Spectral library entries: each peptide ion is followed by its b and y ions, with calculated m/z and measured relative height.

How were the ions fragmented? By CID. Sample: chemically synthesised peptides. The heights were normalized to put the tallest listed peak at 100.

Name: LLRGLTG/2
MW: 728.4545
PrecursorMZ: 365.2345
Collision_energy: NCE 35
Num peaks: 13
177.087 29 y2
227.175 13 b2
252.150 3 y5 2+
277.195 9 b5 2+
308.692 10 y6 2+
327.719 38 b6 2+
347.193 100 y4
383.277 21 b3
440.298 8 b4
503.294 22 y5
553.382 42 b5
616.378 6 y6
654.430 3 b6

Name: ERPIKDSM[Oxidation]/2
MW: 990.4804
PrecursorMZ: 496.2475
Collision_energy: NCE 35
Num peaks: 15
166.053 17 y1
253.085 17 y2
286.151 23 b2
312.695 2 b5 2+
353.676 6 y6 2+
368.112 8 y3
370.208 4 b6 2+
383.204 2 b3
413.725 13 b7 2+
431.726 100 y7 2+
609.291 2 y5
624.383 19 b5
706.344 30 y6
739.410 25 b6
826.442 17 b7

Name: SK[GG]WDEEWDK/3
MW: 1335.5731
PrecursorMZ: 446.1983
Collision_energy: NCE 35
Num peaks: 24
131.574 2 y2 2+
147.113 9 y1
165.592 3 b2 2+
224.613 4 y3 2+
258.632 5 b3 2+
262.140 17 y2
289.134 6 y4 2+
316.145 18 b4 2+
330.177 46 b2
353.656 12 y5 2+
380.667 29 b5 2+
411.169 13 y6 2+
448.219 3 y3
504.209 100 y7 2+
516.257 14 b3
538.228 6 b7 2+
577.262 52 y4
595.741 8 b8 2+
625.278 5 y8 2+
631.283 19 b4
706.304 16 y5
760.326 13 b5
821.331 6 y6
889.369 3 b6

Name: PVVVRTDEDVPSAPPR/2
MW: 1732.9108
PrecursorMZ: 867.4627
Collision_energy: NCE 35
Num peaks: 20
296.197 1 b3
369.224 4 y3
440.262 2 y4
527.294 1 y5
551.366 3 b5
624.346 13 y6
670.334 2 y12 2+
719.868 1 y13 2+
723.415 97 y7
767.441 27 b7
769.402 2 y14 2+
838.442 7 y8
896.484 7 b8
967.484 17 y9
1011.511 100 b9
1082.511 3 y10
1110.579 9 b10
1183.559 6 y11
1294.664 2 b12
1365.701 9 b13

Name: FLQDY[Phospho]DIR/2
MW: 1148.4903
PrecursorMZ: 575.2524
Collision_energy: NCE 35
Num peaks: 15
175.119 6 y1
261.160 28 b2
288.203 100 y2
389.218 14 b3
403.230 6 y3
445.176 82 y6 2+
501.718 25 y7 2+
504.245 17 b4
646.260 31 y4
747.275 3 b5
761.287 77 y5
862.302 94 b6
889.345 23 y6
975.386 6 b7
1002.429 4 y7

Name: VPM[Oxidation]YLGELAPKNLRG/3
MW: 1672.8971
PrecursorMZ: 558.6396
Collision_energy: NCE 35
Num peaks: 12
342.711 36 y6 2+
434.772 36 y8 2+
459.267 7 y4
507.227 7 b4
527.804 43 y10 2+
584.346 21 y11 2+
665.878 71 y12 2+
684.415 21 y6
739.395 100 y13 2+
755.452 7 y7
787.922 21 y14 2+
806.375 14 b7

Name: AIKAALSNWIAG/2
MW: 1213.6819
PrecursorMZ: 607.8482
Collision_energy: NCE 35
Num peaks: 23
185.128 2 b2
260.160 3 y3
313.223 3 b3
384.261 8 b4
385.232 3 b8 2+
446.240 6 y4
455.298 15 b5
478.272 18 b9 2+
515.788 3 y10 2+
534.814 62 b10 2+
560.283 8 y5
568.382 40 b6
570.332 100 b11 2+
572.330 19 y11 2+
647.315 15 y6
655.414 10 b7
760.399 12 y7
769.457 9 b8
831.436 2 y8
902.473 6 y9
955.536 26 b9
1030.568 3 y10
1068.620 26 b10

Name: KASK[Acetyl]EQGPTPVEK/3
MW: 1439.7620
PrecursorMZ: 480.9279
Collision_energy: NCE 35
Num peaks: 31
147.113 6 y1
200.139 6 b2
229.142 1 b4 2+
236.642 8 y4 2+
276.155 7 y2
287.171 4 b3
293.663 15 b5 2+
335.692 76 y6 2+
357.693 93 b6 2+
364.203 54 y7 2+
375.224 2 y3
386.203 83 b7 2+
428.232 23 y8 2+
434.730 7 b8 2+
457.277 23 b4
472.277 50 y4
492.753 5 y9 2+
533.780 4 b10 2+
573.324 8 y5
577.806 3 y10 2+
583.314 12 b11 2+
586.320 40 b5
621.322 5 y11 2+
647.836 31 b12 2+
656.841 7 y12 2+
670.377 100 y6
714.378 35 b6
727.398 78 y7
771.400 28 b7
855.457 3 y8
969.500 2 b9

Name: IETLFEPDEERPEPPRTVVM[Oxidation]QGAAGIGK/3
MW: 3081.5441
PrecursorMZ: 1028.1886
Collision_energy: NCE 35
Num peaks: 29
733.377 13 b6
749.414 93 y15 2+
862.462 7 y17 2+
940.512 33 y18 2+
945.456 13 b8
947.498 100 y10
968.476 13 b16 2+
1005.033 27 y19 2+
1019.000 13 b17 2+
1069.555 40 y20 2+
1074.499 7 b9
1118.068 13 b19 2+
1127.068 13 y21 2+
1175.595 87 y22 2+
1191.586 7 b20 2+
1203.542 20 b10
1240.116 40 y23 2+
1284.126 7 b22 2+
1313.650 40 y24 2+
1319.645 27 b23 2+
1355.163 20 b24 2+
1359.643 7 b11
1370.192 13 y25 2+
1383.674 47 b25 2+
1420.716 33 y26 2+
1440.216 47 b26 2+
1468.727 7 b27 2+
1497.821 13 y15
1585.738 47 b13

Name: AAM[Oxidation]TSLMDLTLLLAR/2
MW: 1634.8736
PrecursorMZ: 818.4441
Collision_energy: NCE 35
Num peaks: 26
246.156 13 y2
290.117 3 b3
359.240 46 y3
391.165 4 b4
472.324 72 y4
478.197 8 b5
579.849 3 y10 2+
585.408 43 y5
591.281 13 b6
686.456 53 y6
722.321 18 b7
747.407 24 y13 2+
782.925 5 y14 2+
799.540 22 y7
837.348 6 b8
914.567 66 y8
950.432 21 b9
1045.607 100 y9
1051.480 18 b10
1158.692 48 y10
1164.564 16 b11
1245.724 17 y11
1277.648 29 b12
1346.771 17 y12
1390.732 22 b13
1461.769 9 b14

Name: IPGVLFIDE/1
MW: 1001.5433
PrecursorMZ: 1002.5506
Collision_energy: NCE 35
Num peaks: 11
367.234 25 b4
376.171 5 y3
480.318 20 b5
523.240 4 y4
627.386 100 b6
636.324 8 y5
735.392 1 y6
740.471 78 b7
792.414 5 y7
855.497 72 b8
889.467 42 y8

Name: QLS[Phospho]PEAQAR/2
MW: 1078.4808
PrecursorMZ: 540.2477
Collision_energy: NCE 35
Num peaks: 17
175.119 11 y1
242.150 27 b2
246.156 42 y2
336.177 24 y6 2+
374.215 70 y3
409.148 31 b3
419.676 8 y7 2+
445.252 63 y4
476.218 10 y8 2+
506.201 1 b4
574.294 10 y5
635.244 4 b5
671.347 100 y6
706.281 5 b6
838.345 33 y7
905.376 3 b8
951.430 2 y8

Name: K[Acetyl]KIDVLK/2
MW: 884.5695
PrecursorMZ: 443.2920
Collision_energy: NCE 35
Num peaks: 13
147.113 32 y1
260.197 19 y2
264.163 1 b4 2+
299.208 31 b2
358.239 4 y6 2+
359.265 80 y3
412.292 14 b3
474.292 19 y4
527.319 90 b4
587.376 73 y5
626.387 38 b5
715.471 11 y6
739.471 100 b6